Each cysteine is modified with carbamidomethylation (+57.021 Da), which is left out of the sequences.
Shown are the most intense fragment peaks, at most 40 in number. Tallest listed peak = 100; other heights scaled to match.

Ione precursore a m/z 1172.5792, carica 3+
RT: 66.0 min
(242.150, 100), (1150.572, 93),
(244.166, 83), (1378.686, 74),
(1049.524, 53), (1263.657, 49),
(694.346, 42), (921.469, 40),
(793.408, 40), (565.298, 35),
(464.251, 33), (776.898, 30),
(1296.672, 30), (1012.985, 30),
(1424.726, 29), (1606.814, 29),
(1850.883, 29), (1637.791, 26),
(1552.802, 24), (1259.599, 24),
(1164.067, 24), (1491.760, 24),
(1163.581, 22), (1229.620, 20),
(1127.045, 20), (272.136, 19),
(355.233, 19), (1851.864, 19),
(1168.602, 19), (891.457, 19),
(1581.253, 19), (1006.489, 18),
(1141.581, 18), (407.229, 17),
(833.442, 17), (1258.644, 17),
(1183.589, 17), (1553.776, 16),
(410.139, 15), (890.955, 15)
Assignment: LQLGSLYQHQQQQLDEDLDLTQQVETGYPK
Conf.: 0.99
Theoretical neutral mass: 3514.7216 Da; Error: -1.7 ppm; From protein: Uncharacterized protein (PSYICH_LOCUS3281, A0A9P0CEZ3); Protein positions: 630-659; Neutral mass: 3514.716 Da; Residues whose order the peaks leave open: L1-Q2, G4-Q10, P29-K30
Fragment ions: b2 242.150, y10 1150.572, y2 244.166, y12 1378.686, y9 1049.524, y11 1263.657, y6 694.346, y8 921.469, y7 793.408, y5 565.298, y4 464.251, b13(2+) 776.898, b11 1296.672, b17(2+) 1012.985, b12 1424.726, y14 1606.814, y16 1850.883, y28(2+) 1637.791, b13 1552.802, y13 1491.760, b19(2+) 1127.045, b3 355.233, b10 1168.602, b15(2+)+i 891.457, y27(2+) 1581.253, y3 407.229, b14(2+) 833.442, b20(2+) 1183.589, b15(2+) 890.955

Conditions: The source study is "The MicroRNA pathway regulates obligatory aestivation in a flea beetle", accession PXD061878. The sample comes from Psylliodes chrysocephalus. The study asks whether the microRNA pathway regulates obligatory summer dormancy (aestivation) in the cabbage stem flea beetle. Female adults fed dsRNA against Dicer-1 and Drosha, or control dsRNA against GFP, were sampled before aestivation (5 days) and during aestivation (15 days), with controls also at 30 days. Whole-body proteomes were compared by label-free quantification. Recorded for this sample: material: whole body, adult females (pool of 4). Protein digestion was performed with trypsin. Data were collected with HCD fragmentation on Q Exactive.